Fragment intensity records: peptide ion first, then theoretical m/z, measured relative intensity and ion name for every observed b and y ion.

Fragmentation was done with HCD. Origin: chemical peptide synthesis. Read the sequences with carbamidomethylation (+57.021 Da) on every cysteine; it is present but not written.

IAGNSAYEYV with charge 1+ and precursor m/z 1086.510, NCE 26
281.150	37	y2
443.225	37	b5
514.262	53	b6
677.325	55	b7
806.368	100	b8
969.431	77	b9

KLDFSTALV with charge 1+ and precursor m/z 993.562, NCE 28
242.186	2	b2
357.213	12	b3
504.282	17	b4
591.314	15	b5
637.356	3	y6
692.361	20	b6
763.398	67	b7
876.483	100	b8

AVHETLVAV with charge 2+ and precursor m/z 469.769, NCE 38
118.086	100	y1
171.113	11	b2
189.123	74	y2
308.172	65	b3
326.177	4	b6^2+
437.214	51	b4
538.262	81	b5
651.346	48	b6
750.414	12	b7
821.452	2	b8

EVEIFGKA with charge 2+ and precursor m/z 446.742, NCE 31
211.624	6	y4^2+
218.150	31	y2
229.118	17	b2
275.171	82	y3
358.161	6	b3
422.240	100	y4
535.324	33	y5
664.366	30	y6

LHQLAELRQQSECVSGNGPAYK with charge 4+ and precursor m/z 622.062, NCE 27
147.113	10	y1
251.150	27	b2
310.176	5	y2
379.209	10	b3
397.196	8	y8^2+
435.574	5	b11^3+
478.266	12	y4
492.293	5	b4
526.745	5	y10^2+
535.287	15	y5
593.965	10	b15^3+
609.341	27	b10^2+
649.330	22	y6
652.857	22	b11^2+
669.994	5	b18^3+
692.373	8	b6
706.352	50	y7
717.378	55	b12^2+
793.384	100	y8
797.394	55	b13^2+
846.928	12	b14^2+
892.452	15	y9
1052.483	5	y10

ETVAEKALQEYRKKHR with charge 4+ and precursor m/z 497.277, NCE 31
175.119	9	y1
231.098	3	b2
296.516	1	y6^3+
382.216	2	y8^3+
419.911	1	y9^3+
443.590	1	y10^3+
444.270	17	y6^2+
486.288	24	y11^3+
508.791	15	y7^2+
529.302	15	y12^3+
552.981	100	y13^3+
572.820	27	y8^2+
586.004	35	y14^3+
619.687	4	y15^3+
629.362	14	y9^2+
664.881	27	y10^2+
728.928	11	y11^2+
793.450	4	y12^2+
828.968	3	y13^2+

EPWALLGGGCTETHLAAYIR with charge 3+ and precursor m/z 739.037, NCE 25
175.119	3	y1
227.103	1	b2
451.266	1	y3
484.219	2	b4
522.303	2	y4
587.814	1	y10^2+
593.341	4	y5
597.303	4	b5
667.830	1	y11^2+
696.340	7	y12^2+
706.425	3	y6
710.387	4	b6
724.851	19	y13^2+
753.362	100	y14^2+
809.904	70	y15^2+
843.484	3	y7
866.446	29	y16^2+
901.965	13	y17^2+
944.531	2	y8
995.004	5	y18^2+
1073.574	1	y9
1174.621	1	y10

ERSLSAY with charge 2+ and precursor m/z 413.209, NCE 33
182.081	100	y1
253.118	10	y2
286.151	6	b2
373.183	8	b3
486.267	10	b4
573.299	38	b5
644.336	47	b6

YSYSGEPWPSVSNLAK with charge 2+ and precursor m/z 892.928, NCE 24
147.113	2	y1
218.150	3	y2
251.103	8	b2
331.234	2	y3
414.166	2	b3
445.277	2	y4
501.198	5	b4
532.309	10	y5
549.801	9	y10^2+
558.219	2	b5
631.377	2	y6
686.349	1	y13^2+
687.262	18	b6
718.409	2	y7
767.880	10	y14^2+
784.315	2	b7
811.396	1	y15^2+
815.462	43	y8
970.394	9	b8
1001.541	5	y9
1098.594	100	y10
1227.637	5	y11
1253.547	2	b11
1284.658	11	y12
1371.690	9	y13